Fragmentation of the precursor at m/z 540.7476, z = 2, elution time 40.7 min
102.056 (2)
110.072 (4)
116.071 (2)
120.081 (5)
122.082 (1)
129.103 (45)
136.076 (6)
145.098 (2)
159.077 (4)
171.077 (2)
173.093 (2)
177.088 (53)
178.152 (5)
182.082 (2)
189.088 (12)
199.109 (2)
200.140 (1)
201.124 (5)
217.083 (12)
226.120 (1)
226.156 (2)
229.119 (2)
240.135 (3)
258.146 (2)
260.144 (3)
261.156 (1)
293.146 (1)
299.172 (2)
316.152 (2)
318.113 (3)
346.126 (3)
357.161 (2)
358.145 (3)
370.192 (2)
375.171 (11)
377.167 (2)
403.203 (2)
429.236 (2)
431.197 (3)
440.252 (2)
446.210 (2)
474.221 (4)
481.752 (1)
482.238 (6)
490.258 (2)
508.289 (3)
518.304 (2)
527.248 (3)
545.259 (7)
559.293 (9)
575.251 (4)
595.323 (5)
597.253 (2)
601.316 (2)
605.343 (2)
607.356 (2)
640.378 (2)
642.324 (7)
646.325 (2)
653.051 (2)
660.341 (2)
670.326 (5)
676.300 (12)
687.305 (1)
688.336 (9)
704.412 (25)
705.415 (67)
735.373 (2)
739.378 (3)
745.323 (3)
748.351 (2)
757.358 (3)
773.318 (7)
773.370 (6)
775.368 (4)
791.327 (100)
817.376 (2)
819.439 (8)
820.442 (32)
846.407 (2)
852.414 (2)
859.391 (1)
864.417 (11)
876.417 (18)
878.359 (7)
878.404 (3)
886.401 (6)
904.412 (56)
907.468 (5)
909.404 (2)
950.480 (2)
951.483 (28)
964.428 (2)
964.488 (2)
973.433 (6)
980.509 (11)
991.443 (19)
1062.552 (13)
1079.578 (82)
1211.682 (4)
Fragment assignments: 102.056 imm E | 159.077 y2-H2O | 177.088 y2 | 189.088 a2 | 217.083 b2 | 316.152 internal DIS | 318.113 internal AMD | 346.126 b3 | 431.197 internal AMDI | 446.210 internal KAMD | 474.221 b4 | 527.248 b5-H2O | 545.259 b5 | 676.300 b6 | 735.373 y7 | 773.318 b7-H2O | 791.327 b7 | 846.407 y8-H2O | 864.417 y8 | 876.417 a8 | 886.401 b8-H2O | 904.412 b8 | 973.433 b9-H2O | 991.443 b9
Leading candidate: SEEKAMDISA
Confidence: 99%
Elemental formula: C43H73N11O19S
Theoretical neutral mass: 1079.4805 Da
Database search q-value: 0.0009
Taxon: Homo sapiens
Further peaks fit a co-eluting peptide: KMDPVAYRV (2+), giving 260.144 b2 | 375.171 b3 | 508.289 y4 | 607.356 y5 | 704.412 y6 | 819.439 y7 | 950.480 y8

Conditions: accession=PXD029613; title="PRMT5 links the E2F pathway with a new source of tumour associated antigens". The sample was sourced from Homo sapiens. Experimental condition: strain: HCT116; material: colon cancer cells. Which protease was used? None; the peptides were measured undigested. Mass spectrometer used: Orbitrap Fusion Lumos.